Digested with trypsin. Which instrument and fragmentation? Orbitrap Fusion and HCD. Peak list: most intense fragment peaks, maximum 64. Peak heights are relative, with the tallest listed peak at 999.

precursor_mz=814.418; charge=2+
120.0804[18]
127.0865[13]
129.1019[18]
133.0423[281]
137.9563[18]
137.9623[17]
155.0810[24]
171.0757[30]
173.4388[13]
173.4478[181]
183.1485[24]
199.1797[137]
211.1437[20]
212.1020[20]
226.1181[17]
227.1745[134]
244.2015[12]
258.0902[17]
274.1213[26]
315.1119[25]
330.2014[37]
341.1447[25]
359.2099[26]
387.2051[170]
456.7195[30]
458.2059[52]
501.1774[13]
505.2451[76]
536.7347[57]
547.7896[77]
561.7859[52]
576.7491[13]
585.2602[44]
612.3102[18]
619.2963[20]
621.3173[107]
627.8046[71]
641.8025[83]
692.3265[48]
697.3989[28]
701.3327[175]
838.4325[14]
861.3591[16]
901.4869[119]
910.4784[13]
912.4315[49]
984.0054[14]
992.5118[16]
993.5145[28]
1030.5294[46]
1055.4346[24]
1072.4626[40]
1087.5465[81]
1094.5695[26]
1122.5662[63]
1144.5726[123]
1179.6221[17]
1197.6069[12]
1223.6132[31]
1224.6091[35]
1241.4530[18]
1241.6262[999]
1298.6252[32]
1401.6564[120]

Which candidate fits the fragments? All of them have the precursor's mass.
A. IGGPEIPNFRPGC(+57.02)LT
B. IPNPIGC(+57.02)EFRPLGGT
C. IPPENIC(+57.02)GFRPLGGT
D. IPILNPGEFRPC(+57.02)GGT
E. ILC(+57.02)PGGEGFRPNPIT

Which one? E, ILC(+57.02)PGGEGFRPNPIT.

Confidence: very strong, 99%
Peak assignments:
- y3, 330.20
- y6, 697.40
- y8, 901.49
- y9, 1030.53
- y11, 1144.57
- y12, 1241.63
- y12++, 621.32
- y13, 1401.66
- y13++, 701.33
- b2, 227.17
- b3, 387.21
- b12, 1298.63
- y12-H2O, 1223.61
- y12-NH3, 1224.61
- y12-H2O++, 612.31
- y13-H2O++, 692.33
- a2, 199.18
- a3, 359.21
- internal PG-CO, 127.09
- internal PG, 155.08
- internal PI-CO, 183.15
- internal PI, 211.14
- internal PN, 212.10
- internal C(+57.02)P, 258.09
- internal LC(+57.02), 274.12
- internal C(+57.02)PG, 315.11
- internal PGGE, 341.14
- F immonium, 120.08
- C(cam) immonium, 133.04